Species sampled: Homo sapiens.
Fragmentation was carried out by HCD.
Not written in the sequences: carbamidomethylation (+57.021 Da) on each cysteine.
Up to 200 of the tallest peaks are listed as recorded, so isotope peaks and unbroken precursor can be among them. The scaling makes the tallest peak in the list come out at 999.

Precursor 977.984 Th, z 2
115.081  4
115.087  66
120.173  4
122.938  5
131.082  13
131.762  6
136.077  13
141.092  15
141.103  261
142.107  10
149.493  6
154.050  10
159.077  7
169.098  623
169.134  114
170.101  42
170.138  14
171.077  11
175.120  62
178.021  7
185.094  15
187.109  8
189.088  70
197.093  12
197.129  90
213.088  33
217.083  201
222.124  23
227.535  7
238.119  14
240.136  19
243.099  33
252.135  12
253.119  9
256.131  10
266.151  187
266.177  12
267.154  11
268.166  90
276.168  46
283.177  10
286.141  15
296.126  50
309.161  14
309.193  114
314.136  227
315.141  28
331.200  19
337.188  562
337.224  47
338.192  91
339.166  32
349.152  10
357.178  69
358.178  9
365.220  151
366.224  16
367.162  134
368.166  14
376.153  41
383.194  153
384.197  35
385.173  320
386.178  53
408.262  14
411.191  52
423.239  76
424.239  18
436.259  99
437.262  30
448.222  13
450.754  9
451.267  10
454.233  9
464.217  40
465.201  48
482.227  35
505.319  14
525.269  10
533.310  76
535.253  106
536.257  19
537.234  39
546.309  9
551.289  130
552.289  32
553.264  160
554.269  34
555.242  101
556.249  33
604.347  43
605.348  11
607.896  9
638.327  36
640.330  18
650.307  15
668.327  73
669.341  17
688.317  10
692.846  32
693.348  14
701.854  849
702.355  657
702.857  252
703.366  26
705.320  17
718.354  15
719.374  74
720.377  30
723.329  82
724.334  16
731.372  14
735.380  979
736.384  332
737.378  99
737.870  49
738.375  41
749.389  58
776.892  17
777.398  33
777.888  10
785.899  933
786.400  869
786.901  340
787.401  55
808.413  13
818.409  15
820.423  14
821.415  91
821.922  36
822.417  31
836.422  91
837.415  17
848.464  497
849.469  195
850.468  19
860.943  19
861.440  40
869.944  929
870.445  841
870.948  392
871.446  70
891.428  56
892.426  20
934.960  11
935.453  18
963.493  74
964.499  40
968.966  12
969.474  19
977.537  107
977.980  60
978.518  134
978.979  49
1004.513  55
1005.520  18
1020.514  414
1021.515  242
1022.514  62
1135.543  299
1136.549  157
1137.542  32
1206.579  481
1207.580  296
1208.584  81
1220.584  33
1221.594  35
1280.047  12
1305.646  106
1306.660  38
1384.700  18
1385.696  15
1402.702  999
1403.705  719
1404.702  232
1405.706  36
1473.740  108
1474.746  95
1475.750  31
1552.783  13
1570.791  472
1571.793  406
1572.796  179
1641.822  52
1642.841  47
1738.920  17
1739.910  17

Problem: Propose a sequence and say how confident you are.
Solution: {"SEPAPAPVADGDIPSQFTR": 0.99}

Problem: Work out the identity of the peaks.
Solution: int PA-CO at 141.10, int PA-CO isotope at 142.11, int PA at 169.10, int PV-CO at 169.13, int PA isotope at 170.10, int PV-CO isotope at 170.14, y1 at 175.12, int PS at 185.09, a2 at 189.09, int PV at 197.13, b2 at 217.08, int APA at 240.14, int PAP at 266.15, int PAP isotope at 267.15, int APV at 268.17, y2 at 276.17, a3 at 286.14, b3-H2O at 296.13, b3 at 314.14, b3 isotope at 315.14, int PAPA at 337.19, int PAPA isotope at 338.19, a4 at 357.18, a4 isotope at 358.18, int PAPV at 365.22, int PAPV isotope at 366.22, b4-H2O at 367.16, b4-H2O isotope at 368.17, int PVAD at 383.19, int PVAD isotope at 384.20, b4 at 385.17, b4 isotope at 386.18, y3 at 423.24, y3 isotope at 424.24, int PAPVA at 436.26, int PAPVA isotope at 437.26, a5 at 454.23, b5-H2O at 464.22, b5 at 482.23, a6 at 525.27, int PAPAPV at 533.31, b6-H2O at 535.25, b6-H2O isotope at 536.26, b6 at 553.26, b6 isotope at 554.27, int PVADGD at 555.24, int PVADGD isotope at 556.25, y5 at 638.33, y13-H2O++ at 692.85, y13-H2O++ isotope at 693.35, y13++ at 701.85, y13++ isotope at 702.36, y13++ 2nd isotope at 702.86, y6-NH3 at 718.35, b8-H2O at 731.37, y6 at 735.38, y6 isotope at 736.38, y14++ at 737.38, b8 at 749.39, y15-H2O++ at 776.89, y15++ at 785.90, y15++ isotope at 786.40, y15++ 2nd isotope at 786.90, y15++ 3rd isotope at 787.40, b9 at 820.42, y16++ at 821.42, y16++ isotope at 821.92, y16++ 2nd isotope at 822.42, y7 at 848.46, y7 isotope at 849.47, y7 2nd isotope at 850.47, y17-H2O++ at 860.94, y17++ at 869.94, y17++ isotope at 870.45, y17++ 2nd isotope at 870.95, y17++ 3rd isotope at 871.45, b10 at 935.45, y8 at 963.49, y8 isotope at 964.50, p-NH3++ at 969.47, p++ at 977.98, y9 at 1020.51, y9 isotope at 1021.52, y9 2nd isotope at 1022.51, y10 at 1135.54, y10 isotope at 1136.55, y11 at 1206.58, y11 isotope at 1207.58, y11 2nd isotope at 1208.58, b13 at 1220.58, b13 isotope at 1221.59, y12 at 1305.65, y12 isotope at 1306.66, y13-H2O at 1384.70, y13-H2O isotope at 1385.70, y13 at 1402.70, y13 isotope at 1403.71, y13 2nd isotope at 1404.70, y13 3rd isotope at 1405.71, y14 at 1473.74, y14 isotope at 1474.75, y14 2nd isotope at 1475.75, y15-H2O at 1552.78, y15 at 1570.79, y15 isotope at 1571.79, y15 2nd isotope at 1572.80, y16 at 1641.82

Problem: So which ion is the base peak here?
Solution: For m/z 1402.702, the assignment is y13: the last 13 residues (PVADGDIPSQFTR), charge 1+.

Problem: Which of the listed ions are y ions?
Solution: y1, y2, y3, y5, y6, y7, y8, y9, y10, y11, y12, y13, y14, y15, y16 and y17.